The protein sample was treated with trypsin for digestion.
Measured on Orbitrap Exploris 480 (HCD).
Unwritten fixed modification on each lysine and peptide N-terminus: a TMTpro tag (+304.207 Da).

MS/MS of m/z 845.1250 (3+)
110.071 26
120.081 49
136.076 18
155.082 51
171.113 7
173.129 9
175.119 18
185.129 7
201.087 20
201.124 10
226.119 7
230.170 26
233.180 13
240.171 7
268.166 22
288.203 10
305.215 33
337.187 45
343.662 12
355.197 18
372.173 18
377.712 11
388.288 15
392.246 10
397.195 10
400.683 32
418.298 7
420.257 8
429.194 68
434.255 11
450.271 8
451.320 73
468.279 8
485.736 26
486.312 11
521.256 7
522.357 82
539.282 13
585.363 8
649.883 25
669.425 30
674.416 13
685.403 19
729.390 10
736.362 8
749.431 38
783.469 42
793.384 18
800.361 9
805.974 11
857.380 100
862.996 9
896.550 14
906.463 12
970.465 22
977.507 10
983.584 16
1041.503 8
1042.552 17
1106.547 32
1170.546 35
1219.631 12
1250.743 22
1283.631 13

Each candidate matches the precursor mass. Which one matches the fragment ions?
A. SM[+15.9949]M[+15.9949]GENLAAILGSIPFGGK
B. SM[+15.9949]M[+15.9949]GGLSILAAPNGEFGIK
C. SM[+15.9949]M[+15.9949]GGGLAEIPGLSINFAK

C
Matching the b and y ions to the spectrum gives 4 for A, 4 for B and 15 for C.

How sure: very strong, 99%
Marked peaks: y1 451.32; y2 522.36; y3 669.43; y4 783.47; y5 896.55; y6 983.58; y9 1250.74; b1 392.25; b2 539.28; b5 800.36; b6 857.38; b7 970.47; b8 1041.50; b9 1170.55; b10 1283.63; b5-CH4SO 736.36; b6-CH4SO 793.38; b7-CH4SO 906.46; b8-CH4SO 977.51; b9-CH4SO 1106.55; b10-CH4SO 1219.63; int(IPG) 268.17; int(PGLS) 355.20; int(PGLSI) 468.28; immonium F 120.08; tag ion 305.22